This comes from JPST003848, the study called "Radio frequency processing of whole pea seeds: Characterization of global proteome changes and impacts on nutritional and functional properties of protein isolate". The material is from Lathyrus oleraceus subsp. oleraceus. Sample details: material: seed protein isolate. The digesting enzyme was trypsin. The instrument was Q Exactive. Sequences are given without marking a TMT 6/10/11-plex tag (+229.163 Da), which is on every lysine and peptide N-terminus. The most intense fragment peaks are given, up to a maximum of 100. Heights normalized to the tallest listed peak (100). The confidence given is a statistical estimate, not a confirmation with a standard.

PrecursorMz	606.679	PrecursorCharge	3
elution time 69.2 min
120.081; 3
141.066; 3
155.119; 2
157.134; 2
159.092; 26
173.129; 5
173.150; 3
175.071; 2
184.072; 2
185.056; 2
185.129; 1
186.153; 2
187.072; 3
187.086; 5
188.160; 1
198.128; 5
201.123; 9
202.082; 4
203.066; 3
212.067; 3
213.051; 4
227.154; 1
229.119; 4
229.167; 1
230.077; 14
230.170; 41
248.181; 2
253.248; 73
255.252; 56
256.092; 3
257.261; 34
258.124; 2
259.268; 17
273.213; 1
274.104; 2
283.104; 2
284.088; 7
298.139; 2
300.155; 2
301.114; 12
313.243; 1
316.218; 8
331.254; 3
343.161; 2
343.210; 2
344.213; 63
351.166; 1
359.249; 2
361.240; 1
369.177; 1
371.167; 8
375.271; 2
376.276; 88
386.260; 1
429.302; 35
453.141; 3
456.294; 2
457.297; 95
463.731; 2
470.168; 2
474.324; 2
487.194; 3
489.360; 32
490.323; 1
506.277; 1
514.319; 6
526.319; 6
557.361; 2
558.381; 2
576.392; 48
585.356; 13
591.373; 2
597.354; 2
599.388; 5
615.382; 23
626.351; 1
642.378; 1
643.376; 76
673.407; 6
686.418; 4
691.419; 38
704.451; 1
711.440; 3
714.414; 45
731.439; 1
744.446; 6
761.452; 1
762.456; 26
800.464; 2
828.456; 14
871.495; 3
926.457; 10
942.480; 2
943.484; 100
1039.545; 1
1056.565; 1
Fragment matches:
y1 +K	376.276
y2 +L	489.360
y3 +S	576.392
y4 +D	691.419
y5 +A	762.456
b1 +N	344.213
b2 +I	457.297
b3 +W	643.376
b4 +A	714.414
b5 +N	828.456
b6 +D	943.484
b7 +L	1056.565
y1-NH3	359.249
y3-H2O	558.381
y4-H2O	673.407
y5-H2O	744.446
b3-NH3	626.351
b6-NH3	926.457
b7-NH3	1039.545
a1	316.218
a2	429.302
a3	615.382
a4	686.418
a5	800.464
int. LA-CO	157.134
int. SL-CO	173.129
int. DS-CO	175.071
int. DS-H2O	185.056
int. LA	185.129
int. AD	187.072
int. SL	201.123
int. ND-CO	202.082
int. DS	203.066
int. DL	229.119
int. ND	230.077
int. ADS-H2O	256.092
int. WA	258.124
int. ADS	274.104
int. DLA	300.155
int. AND	301.114
int. NDL	343.161
int. WAND	487.194
W immonium	159.092
cleaved tag	230.170
Suggested sequence: NIWANDLADSLK [very high, 99%]
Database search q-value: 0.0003; Residues whose order the peaks leave open: none